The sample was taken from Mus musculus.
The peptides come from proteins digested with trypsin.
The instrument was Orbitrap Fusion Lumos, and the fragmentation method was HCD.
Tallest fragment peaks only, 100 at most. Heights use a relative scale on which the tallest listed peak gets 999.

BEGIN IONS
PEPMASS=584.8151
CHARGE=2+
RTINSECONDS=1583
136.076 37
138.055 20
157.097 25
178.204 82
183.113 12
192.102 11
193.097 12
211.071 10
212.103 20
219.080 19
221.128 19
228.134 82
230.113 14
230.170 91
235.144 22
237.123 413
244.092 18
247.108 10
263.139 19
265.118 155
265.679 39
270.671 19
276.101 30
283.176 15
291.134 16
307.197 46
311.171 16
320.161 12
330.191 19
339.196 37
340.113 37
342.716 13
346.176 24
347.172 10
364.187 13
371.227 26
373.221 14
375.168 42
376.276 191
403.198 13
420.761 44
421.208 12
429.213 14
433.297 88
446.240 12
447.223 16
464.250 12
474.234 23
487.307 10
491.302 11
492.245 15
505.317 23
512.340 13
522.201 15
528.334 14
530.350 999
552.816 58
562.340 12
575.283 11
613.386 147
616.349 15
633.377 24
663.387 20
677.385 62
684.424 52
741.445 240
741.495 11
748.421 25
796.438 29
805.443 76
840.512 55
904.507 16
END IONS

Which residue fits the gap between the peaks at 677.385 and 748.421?
The spacing of 71.036 matches alanine (A), whose residue mass is 71.037.

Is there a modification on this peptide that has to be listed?
Yes, it has oxidation on M6 and a TMT 6/10/11-plex tag on K9.

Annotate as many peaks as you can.
376.276 is y1 +K(tmt), 433.297 is y2 +G, 530.350 is y3 +P, 677.385 is y4 +M(ox), 339.196 is y4²⁺, 748.421 is y5 +A, 805.443 is y6 +G, 904.507 is y7 +V, 265.118 is b2 +TY, 364.187 is b3 +V, 421.208 is b4 +G, 492.245 is b5 +A, 512.340 is y3-H2O, 613.386 is y4-CH4SO, 307.197 is y4-CH4SO²⁺, 684.424 is y5-CH4SO, 741.445 is y6-CH4SO, 840.512 is y7-CH4SO, 247.108 is b2-H2O, 346.176 is b3-H2O, 403.198 is b4-H2O, 474.234 is b5-H2O, 575.283 is b6-CH4SO, 237.123 is a2, 464.250 is a5, 552.816 is precursor-CH4SO²⁺, 157.097 is int. VG, 219.080 is int. AM(ox), 228.134 is int. VGA, 235.144 is int. YV-CO, 263.139 is int. YV, 276.101 is int. GAM(ox), 320.161 is int. YVG, 375.168 is int. VGAM(ox), 136.076 is imm(Y), 230.170 is tag ion

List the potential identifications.
1) TYVGAM(ox)PGK(tmt) | 99%

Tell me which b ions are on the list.
b2, b3, b4 and b5.

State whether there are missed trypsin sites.
No, none.

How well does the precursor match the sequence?
The calculated m/z is 584.8153, so the error is -0.4 ppm.

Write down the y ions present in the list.
y1, y2, y3, y4, y5, y6 and y7.